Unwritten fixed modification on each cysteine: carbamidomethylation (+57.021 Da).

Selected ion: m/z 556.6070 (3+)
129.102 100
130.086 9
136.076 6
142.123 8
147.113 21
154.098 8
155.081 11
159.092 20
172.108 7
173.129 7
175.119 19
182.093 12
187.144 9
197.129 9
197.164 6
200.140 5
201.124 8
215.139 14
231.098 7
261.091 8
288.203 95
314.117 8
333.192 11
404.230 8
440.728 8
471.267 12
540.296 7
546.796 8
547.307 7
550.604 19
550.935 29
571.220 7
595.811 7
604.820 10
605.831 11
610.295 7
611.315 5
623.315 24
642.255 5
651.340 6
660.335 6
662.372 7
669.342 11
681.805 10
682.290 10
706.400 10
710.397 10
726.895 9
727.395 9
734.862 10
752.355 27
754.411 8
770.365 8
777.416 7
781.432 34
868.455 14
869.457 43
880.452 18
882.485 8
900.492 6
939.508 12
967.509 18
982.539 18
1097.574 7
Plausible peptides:
  QAMEEAKKEGYDLR [99%]
Formula: C70H114N20O25S
Monoisotopic mass: 1666.7985 Da
Share of listed intensity explained: 41%
Bond coverage: 9 of 13
Protein match: Nebulin (Neb, A0A571BF58)
Residues: 3484-3497
Observed mass: 1666.799 Da
Annotation: Imm-Y (136.076) | a2 (172.108) | y1 (175.119) | b2-H2O (182.093) | AK internal (200.140) | ME internal (261.091) | y2 (288.203) | b3-NH3 (314.117) | y7²⁺ (440.728) | y9²⁺ (540.296) | prec-H2O³⁺ (550.604) | prec-NH3³⁺ (550.935) | b5-H2O (571.220) | y10-H2O²⁺ (595.811) | y10²⁺ (604.820) | y5 (623.315) | b6-H2O (642.255) | y11-H2O²⁺ (660.335) | y11²⁺ (669.342) | b12-H2O²⁺ (681.805) | b12-NH3²⁺ (682.290) | y12²⁺ (734.862) | y6 (752.355) | y7 (880.452)
Apparently also in the isolation window: GRPQATVAWK, charge 2, m/z 557.31; its peaks: y1 (147.113) | y2 (333.192) | y3 (404.230) | b7 (710.397) | b8 (781.432) | y8 (900.492) | b9 (967.509)

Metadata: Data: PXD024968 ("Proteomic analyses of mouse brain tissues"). Taxon: Mus musculus. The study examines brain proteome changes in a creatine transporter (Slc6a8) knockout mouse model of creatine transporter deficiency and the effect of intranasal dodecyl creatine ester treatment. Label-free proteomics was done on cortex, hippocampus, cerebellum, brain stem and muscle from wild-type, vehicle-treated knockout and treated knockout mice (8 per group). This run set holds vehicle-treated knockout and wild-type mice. The digesting enzyme was trypsin. For these measurements the instrument was Q Exactive HF and fragmentation was done by HCD.